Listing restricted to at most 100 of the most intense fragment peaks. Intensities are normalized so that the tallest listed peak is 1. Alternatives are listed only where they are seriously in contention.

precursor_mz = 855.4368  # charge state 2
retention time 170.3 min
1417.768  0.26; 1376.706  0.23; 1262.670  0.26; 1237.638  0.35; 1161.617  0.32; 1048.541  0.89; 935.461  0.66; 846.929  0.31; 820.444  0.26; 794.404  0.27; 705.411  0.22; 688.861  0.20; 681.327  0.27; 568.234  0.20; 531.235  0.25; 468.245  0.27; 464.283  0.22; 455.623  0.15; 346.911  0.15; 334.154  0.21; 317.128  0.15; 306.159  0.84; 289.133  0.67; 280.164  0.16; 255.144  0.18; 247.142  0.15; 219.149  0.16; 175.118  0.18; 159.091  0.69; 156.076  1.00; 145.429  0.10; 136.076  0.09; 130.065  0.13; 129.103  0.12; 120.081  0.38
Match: WFNTILDDSHLLVH 0.99
Modifications: none | Chemical formula: C80H116N20O22 | Explained intensity: 61% | Backbone bonds with an ion: 8 of 13 | Protein match: RNA helicase aquarius (AQR, O60306)
Labelled peaks:
120.081 imm F
156.076 y1
159.091 imm W
255.144 y2
306.159 a2
334.154 b2
531.235 b4-H2O
688.861 y12^2
705.411 y6
846.929 precursor-NH3^2
935.461 y8
1048.541 y9
1161.617 y10
1262.670 y11
1376.706 y12

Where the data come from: Source species: Homo sapiens. Experimental condition: strain: K562; treatment: none (nuclear proteome); extract: nuclear extract, FASP digest; method: label-free, SAX fractionation; fraction: SAX pH 4. The method of fragmentation was HCD.